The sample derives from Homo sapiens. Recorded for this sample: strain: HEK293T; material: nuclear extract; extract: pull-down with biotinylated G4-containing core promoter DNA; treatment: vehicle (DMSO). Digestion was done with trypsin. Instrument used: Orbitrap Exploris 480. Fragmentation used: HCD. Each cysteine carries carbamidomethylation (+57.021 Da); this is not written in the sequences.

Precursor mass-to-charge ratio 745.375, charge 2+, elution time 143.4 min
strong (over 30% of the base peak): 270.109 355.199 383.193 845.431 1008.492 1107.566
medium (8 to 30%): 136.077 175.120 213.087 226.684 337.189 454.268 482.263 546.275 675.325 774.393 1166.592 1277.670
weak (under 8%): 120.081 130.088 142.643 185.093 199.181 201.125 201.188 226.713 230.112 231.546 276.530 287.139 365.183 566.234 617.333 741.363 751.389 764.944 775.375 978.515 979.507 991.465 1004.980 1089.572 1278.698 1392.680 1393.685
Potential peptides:
- PDGLVYAVEFSHR (confidence 99%)
Modifications: none
Formula: C68H100N18O20
Bonds covered: 9 of 12
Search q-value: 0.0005
Neutral mass: 1488.735 Da
Peptide ends: one end was not made by the enzyme
Residues the ladder does not order: P1-D2, F10-H12
Peak assignments: 175.120 [y1], 546.275 [y4], 675.325 [y5], 774.393 [y6], 845.431 [y7], 1008.492 [y8], 1107.566 [y9], 1277.670 [y11], 213.087 [b2], 270.109 [b3], 383.193 [b4], 482.263 [b5], 991.465 [y8-NH3], 365.183 [b4-H2O], 185.093 [a2], 355.199 [a4], 454.268 [a5], 120.081 [imm F], 136.077 [imm Y]